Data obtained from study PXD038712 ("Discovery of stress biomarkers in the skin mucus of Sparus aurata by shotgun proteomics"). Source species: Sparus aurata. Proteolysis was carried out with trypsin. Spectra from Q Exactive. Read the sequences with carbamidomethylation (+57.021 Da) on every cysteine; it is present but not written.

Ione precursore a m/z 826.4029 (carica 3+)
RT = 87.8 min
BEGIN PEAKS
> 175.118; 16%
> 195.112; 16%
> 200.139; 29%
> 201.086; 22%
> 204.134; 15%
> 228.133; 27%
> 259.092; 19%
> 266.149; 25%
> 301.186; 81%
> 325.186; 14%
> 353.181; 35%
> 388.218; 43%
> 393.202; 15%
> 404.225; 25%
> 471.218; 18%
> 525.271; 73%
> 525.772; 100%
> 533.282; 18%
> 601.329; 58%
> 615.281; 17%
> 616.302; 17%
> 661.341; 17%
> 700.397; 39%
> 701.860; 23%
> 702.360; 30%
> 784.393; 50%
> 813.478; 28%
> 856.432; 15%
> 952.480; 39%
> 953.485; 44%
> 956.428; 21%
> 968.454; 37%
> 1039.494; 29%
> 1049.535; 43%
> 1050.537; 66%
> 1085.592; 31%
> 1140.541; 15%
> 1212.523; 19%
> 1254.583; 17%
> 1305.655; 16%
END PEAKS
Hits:
#1 QGTFHSQQSLDYGSQLVGGVSPGK: 90%
Mods: none
Calculated mass: 2476.1983 Da
Intensity explained: 26%
From protein: Succinate--CoA ligase [ADP/GDP-forming] subunit alpha, mitochondrial (SUCLG1, A0A671WV60)
Residues: 71-94
Observed mass: 2476.187 Da
Order not fixed by the main ion series: Q1-D11, G13-Q15, G18-V20, G23-K24
Ion assignments: 204.134 is y2; 301.186 is y3; 388.218 is y4; 601.329 is y7; 700.397 is y8; 813.478 is y9; 1085.592 is y12; 615.281 is b11 2+; 1212.523 is b11-NH3